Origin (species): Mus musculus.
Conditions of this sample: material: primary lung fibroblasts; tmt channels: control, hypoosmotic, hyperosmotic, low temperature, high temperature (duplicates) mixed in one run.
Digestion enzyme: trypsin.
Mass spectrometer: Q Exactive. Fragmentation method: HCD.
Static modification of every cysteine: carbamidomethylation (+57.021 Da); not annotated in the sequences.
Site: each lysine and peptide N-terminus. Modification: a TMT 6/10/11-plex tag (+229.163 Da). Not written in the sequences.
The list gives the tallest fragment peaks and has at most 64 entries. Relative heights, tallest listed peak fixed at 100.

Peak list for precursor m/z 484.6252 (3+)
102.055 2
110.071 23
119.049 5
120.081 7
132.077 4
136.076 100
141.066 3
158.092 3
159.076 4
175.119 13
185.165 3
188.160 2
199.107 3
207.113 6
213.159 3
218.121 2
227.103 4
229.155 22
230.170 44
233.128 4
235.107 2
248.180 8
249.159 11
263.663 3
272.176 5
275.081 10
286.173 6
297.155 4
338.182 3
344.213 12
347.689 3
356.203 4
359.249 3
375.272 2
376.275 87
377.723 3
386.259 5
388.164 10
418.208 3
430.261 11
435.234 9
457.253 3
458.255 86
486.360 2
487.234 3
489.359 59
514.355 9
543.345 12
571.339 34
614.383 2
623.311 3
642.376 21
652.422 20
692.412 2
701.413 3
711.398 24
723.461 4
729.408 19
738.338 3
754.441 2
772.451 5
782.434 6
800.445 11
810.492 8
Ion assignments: y1 +K 376.28 | y2 +L 489.36 | y3 +Y 652.42 | y4 +A 723.46 | y5 +S 810.49 | b1 +N 344.21 | b2 +N 458.26 | b3 +L 571.34 | b4 +A 642.38 | b5 +S 729.41 | b6 +A 800.45 | y1-NH3 359.25 | b5-H2O 711.40 | b6-H2O 782.43 | a2 430.26 | a3 543.35 | a4 614.38 | a5 701.41 | a6 772.45 | AS-H2O internal 141.07 | AS internal 159.08 | AY-CO internal 207.11 | AY internal 235.11 | imm(Y) 136.08 | tag ion 230.17
Best hit: NNLASAYLK
Certainty: 99%
Mods: only the fixed ones; Chemical formula: C60[13C]8H112N14[15N]2O18; Mass error: -0.8 ppm; Share of listed intensity explained: 73%; Backbone bonds with an ion: 8 of 8; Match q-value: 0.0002; Source protein: Kinesin light chain 3 (Klc3, Q91W40); Location: 379-387; Organism: Mus musculus; Neutral mass: 1450.854 Da